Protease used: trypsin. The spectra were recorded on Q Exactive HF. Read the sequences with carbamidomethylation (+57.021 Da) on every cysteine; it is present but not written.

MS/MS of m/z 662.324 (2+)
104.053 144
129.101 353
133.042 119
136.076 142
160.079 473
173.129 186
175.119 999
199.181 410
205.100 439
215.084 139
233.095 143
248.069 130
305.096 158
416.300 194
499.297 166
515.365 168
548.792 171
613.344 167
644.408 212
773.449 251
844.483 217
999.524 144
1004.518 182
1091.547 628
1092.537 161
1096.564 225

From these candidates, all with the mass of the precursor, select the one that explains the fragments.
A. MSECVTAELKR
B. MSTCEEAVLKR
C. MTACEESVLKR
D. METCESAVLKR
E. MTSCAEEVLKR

E fits best.

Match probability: 99%
Ions assigned: 104.05 -> imm(M) | 133.04 -> imm(C(cam)) | 175.12 -> y1 | 205.10 -> a2 | 215.08 -> b2-H2O | 233.10 -> b2 | 248.07 -> int(SC) | 416.30 -> y3 | 515.37 -> y4 | 644.41 -> y5 | 773.45 -> y6 | 844.48 -> y7 | 1004.52 -> y8 | 1091.55 -> y9